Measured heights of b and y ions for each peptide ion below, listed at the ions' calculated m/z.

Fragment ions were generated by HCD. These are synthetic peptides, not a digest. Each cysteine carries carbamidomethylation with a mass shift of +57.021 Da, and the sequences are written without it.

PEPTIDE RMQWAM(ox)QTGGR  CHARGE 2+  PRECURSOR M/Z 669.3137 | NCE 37
175.119 <100> (y1)
288.149 <8> (b2)
289.162 <19> (y3)
337.166 <7> (b5++)
390.210 <13> (y4)
416.207 <15> (b3)
518.268 <11> (y5)
602.287 <13> (b4)
673.324 <29> (b5)

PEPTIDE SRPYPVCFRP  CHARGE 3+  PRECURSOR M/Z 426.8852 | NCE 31
116.071 <3> (y1)
210.124 <1> (y3++)
244.140 <6> (b2)
252.632 <2> (b4++)
272.172 <4> (y2)
290.139 <2> (y4++)
301.158 <21> (b5++)
341.193 <3> (b3)
388.200 <2> (y6++)
419.240 <16> (y3)
504.257 <100> (b4)
579.271 <77> (y4)
601.309 <1> (b5)
678.339 <15> (y5)
700.378 <7> (b6)
775.392 <4> (y6)

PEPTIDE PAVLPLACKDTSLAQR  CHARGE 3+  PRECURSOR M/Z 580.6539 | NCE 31
169.097 <34> (b2)
175.119 <17> (y1)
268.166 <35> (b3)
381.250 <12> (b4)
487.299 <4> (y4)
539.769 <6> (y9++)
575.288 <11> (y10++)
631.830 <9> (y11++)
675.378 <7> (y6)
680.356 <100> (y12++)
736.898 <29> (y13++)
786.432 <12> (y14++)
790.405 <16> (y7)
821.951 <11> (y15++)
822.454 <15> (b8)
918.500 <11> (y8)
1078.531 <6> (y9)
1149.568 <6> (y10)

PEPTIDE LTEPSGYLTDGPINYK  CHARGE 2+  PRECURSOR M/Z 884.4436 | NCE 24
147.113 <2> (y1)
215.139 <6> (b2)
310.176 <6> (y2)
344.182 <4> (b3)
424.219 <8> (y3)
441.234 <1> (b4)
510.772 <1> (y9++)
528.266 <1> (b5)
537.303 <1> (y4)
585.288 <2> (b6)
592.303 <1> (y10++)
620.814 <1> (y11++)
634.356 <3> (y5)
664.330 <1> (y12++)
691.377 <16> (y6)
712.856 <100> (y13++)
748.351 <5> (b7)
777.378 <13> (y14++)
806.404 <7> (y7)
827.902 <2> (y15++)
861.435 <3> (b8)
907.452 <17> (y8)
962.483 <1> (b9)
1020.536 <14> (y9)
1077.510 <2> (b10)
1134.531 <1> (b11)
1183.599 <4> (y10)
1231.584 <1> (b12)
1240.621 <5> (y11)
1327.653 <4> (y12)
1344.668 <1> (b13)
1424.706 <20> (y13)
1458.711 <1> (b14)
1553.748 <2> (y14)
1621.774 <1> (b15)
1654.796 <1> (y15)

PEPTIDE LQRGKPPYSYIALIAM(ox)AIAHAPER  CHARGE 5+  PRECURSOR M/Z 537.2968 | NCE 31
175.119 <12> (y1)
242.150 <5> (b2)
305.159 <5> (y5++)
340.677 <6> (y6++)
361.519 <4> (y10+++)
401.214 <21> (y3)
432.738 <19> (y8++)
435.243 <5> (b11+++)
472.251 <21> (y4)
506.256 <33> (y9++)
514.288 <7> (b9++)
541.774 <100> (y10++)
595.819 <39> (b10++)
598.316 <60> (y11++)
609.310 <24> (y5)
652.362 <30> (b11++)
654.858 <24> (y12++)
680.347 <33> (y6)
687.880 <65> (b12++)
690.377 <22> (y13++)
744.422 <42> (b13++)
793.432 <12> (y7)
864.469 <13> (y8)